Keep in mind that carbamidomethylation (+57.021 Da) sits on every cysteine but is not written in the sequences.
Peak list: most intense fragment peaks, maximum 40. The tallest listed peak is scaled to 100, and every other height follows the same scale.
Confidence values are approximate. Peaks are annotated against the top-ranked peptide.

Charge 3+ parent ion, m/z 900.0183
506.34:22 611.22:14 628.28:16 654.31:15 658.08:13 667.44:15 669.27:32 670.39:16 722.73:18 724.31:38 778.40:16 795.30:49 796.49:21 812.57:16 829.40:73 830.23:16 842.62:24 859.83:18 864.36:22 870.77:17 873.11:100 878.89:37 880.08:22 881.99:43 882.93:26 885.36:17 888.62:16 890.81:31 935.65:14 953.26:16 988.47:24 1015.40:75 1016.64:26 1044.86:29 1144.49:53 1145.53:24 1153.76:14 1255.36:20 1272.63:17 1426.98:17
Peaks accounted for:
- 506.34: y4
- 669.27: y5
- 829.40: y6
- 1015.40: y8
- 1144.49: y9
- 1272.63: y10
- 888.62: y14++
- 1044.86: y17++
- 611.22: b6
- 724.31: b7
- 795.30: b8
- 842.62: b15++
- 935.65: b17++
- 890.81: b16-H2O++
- 670.39: y5 13C
- 796.49: b8 13C
- 830.23: y6 13C
- 1145.53: y9 13C
Call: [Ammonia-loss]-CGESGHLAKDCDLQEDACYNCGR
ID confidence: high, 99%
Formula: C105H160N34O42S4
Theoretical neutral mass: 2697.0312 Da
Backbone bonds with an ion: 10 of 22
Measured neutral mass: 2697.033 Da

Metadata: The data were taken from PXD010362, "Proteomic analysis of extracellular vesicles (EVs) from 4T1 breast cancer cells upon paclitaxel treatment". The sample material stems from Mus musculus. The instrument in this experiment was LTQ Orbitrap Elite. The fragment scans are low resolution (about ±0.5 m/z).